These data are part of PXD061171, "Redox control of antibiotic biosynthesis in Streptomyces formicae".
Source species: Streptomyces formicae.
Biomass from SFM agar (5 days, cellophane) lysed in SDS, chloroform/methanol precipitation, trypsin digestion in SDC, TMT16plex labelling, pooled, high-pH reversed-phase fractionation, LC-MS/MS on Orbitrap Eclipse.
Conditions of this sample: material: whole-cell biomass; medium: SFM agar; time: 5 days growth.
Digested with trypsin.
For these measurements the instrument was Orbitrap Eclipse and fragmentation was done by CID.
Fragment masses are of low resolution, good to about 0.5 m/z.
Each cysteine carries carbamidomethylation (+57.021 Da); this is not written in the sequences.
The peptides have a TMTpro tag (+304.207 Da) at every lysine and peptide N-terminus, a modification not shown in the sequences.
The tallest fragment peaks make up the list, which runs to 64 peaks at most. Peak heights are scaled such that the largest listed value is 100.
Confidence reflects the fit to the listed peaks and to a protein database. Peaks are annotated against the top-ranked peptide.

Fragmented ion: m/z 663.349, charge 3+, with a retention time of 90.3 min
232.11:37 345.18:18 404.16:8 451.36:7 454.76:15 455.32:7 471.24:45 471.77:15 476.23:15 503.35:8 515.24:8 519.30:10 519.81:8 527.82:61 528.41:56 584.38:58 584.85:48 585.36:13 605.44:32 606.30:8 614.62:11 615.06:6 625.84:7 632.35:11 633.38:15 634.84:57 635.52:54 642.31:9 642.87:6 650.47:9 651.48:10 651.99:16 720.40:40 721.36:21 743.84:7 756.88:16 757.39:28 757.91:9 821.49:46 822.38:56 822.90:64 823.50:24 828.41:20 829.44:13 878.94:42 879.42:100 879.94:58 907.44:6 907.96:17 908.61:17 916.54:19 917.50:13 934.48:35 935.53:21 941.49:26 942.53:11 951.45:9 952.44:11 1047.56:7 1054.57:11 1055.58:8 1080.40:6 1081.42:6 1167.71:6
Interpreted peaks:
232.11: y2+ +GR
345.18: y3+ +L
476.23: y4+ +M
605.44: y5+ +E
720.40: y6+ +D
821.49: y7+ +T
934.48: y8+ +L
1047.56: y9+ +L
642.31: b3+ +SSY
828.41: b5+ +GE
941.49: b6+ +I
1054.57: b7+ +L
527.82: b7++
1167.71: b8+ +L
584.38: b8++
634.84: b9++ +T
757.39: b11++ +DE
822.90: b12++ +M
879.42: b13++ +L
907.96: b14++ +G
515.24: y9-H2O++
625.84: b9-H2O++
451.36: a2+
606.30: y5+ isotope
721.36: y6+ isotope
829.44: b5+ isotope
935.53: y8+ isotope
942.53: b6+ isotope
1055.58: b7+ isotope
Peptide call: SSYGEILLTDEMLGR [99%]
PTMs: only the fixed ones; Formula: C80[13C]7H143N19[15N]2O29S; Theoretical neutral mass: 1987.0257 Da; Intensity explained: 54%; Protein match: tRNA adenosine deaminase-associated protein (KY5_3925, A0A291QBV0); Residues: 81-95; Organism: Streptomyces formicae; Measured neutral mass: 1987.025 Da